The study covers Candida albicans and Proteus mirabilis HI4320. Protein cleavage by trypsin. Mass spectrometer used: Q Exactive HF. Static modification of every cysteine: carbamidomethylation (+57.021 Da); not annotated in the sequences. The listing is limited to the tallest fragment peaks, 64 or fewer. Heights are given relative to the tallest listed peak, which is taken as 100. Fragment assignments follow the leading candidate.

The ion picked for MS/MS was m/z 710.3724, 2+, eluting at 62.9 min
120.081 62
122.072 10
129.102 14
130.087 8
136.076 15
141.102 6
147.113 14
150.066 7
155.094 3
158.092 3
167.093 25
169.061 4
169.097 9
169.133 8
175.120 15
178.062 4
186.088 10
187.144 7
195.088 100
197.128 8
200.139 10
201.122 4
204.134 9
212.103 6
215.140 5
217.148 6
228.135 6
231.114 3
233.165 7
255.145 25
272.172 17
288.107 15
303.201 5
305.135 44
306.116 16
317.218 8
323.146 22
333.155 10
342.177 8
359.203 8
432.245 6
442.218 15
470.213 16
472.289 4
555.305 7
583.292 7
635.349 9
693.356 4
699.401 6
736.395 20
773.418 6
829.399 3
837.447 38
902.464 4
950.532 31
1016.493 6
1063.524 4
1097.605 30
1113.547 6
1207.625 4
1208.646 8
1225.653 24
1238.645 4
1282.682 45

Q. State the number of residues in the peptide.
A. 12 amino acid residues.

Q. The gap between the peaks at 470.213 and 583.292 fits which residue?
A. The gap comes to 113.079. The residue that fits is leucine or isoleucine (L/I), residue mass 113.084.

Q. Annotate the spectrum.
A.
  175.12 y1 +R
  272.17 y2 +P
  359.20 y3 +S
  472.29 y4 +L
  635.35 y5 +Y
  736.40 y6 +T
  837.45 y7 +T
  950.53 y8 +I
  1097.61 y9 +F
  1225.65 y10 +Q
  1282.68 y11 +G
  195.09 b2 +HG
  323.15 b3 +Q
  470.21 b4 +F
  583.29 b5 +I
  158.09 y1-NH3
  255.15 y2-NH3
  342.18 y3-NH3
  1208.65 y10-NH3
  305.14 b3-H2O
  306.12 b3-NH3
  167.09 a2
  442.22 a4
  555.31 a5
  186.09 internal GQ
  187.14 internal IT-CO
  197.13 internal IT-H2O
  201.12 internal LS
  215.14 internal IT
  333.16 internal GQF
  120.08 immonium F
  136.08 immonium Y

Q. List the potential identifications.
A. {"HGQFITTYLSPR": "almost certain, 99%"}

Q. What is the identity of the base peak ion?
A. At m/z 195.088: b2, corresponding to the first 2 residues (HG), charge 1+.